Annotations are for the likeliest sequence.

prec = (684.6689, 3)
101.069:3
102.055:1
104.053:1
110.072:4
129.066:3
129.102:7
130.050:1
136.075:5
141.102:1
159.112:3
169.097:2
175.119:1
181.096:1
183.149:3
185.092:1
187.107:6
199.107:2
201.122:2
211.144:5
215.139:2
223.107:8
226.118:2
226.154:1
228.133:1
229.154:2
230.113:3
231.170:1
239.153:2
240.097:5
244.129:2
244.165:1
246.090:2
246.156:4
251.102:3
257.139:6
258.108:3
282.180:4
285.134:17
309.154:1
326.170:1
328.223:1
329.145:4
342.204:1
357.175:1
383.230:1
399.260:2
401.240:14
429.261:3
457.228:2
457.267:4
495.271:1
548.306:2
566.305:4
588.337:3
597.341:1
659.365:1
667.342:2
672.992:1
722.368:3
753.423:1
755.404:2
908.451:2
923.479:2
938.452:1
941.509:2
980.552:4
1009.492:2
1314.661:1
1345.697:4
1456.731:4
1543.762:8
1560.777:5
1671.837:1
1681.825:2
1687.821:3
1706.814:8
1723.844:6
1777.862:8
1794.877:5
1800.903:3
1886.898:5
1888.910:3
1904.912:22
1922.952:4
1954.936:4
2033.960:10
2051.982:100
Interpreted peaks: a1 = 101.069; imm. E = 102.055; a2 = 230.113; b2-H2O = 240.097; b2 = 258.108; b3 = 329.145; b17 2+ = 908.451; b13 = 1314.661; y16-NH3 = 1706.814; y16 = 1723.844; y17-NH3 = 1777.862; y17 = 1794.877; b18 = 1886.898; precursor = 2051.982
First choice: QEALAEAGLTSKDIDC(+57.02)IAF, probability 90%
Theoretical neutral mass: 2050.9881 Da | Error: -1.6 ppm | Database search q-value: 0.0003 | Protein: tRNA N6-adenosine threonylcarbamoyltransferase (Osgep, Q8BWU5) | Protein's organism: Mus musculus | Stretches of unproven order: Q1-E2, L4-D13, I14-I17

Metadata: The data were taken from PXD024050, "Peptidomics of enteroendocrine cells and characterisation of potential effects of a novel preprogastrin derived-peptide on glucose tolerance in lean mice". Organism of origin: Mus musculus. The peptides under study were measured in the absence of a protease digestion step. The mass spectrometer was Q Exactive.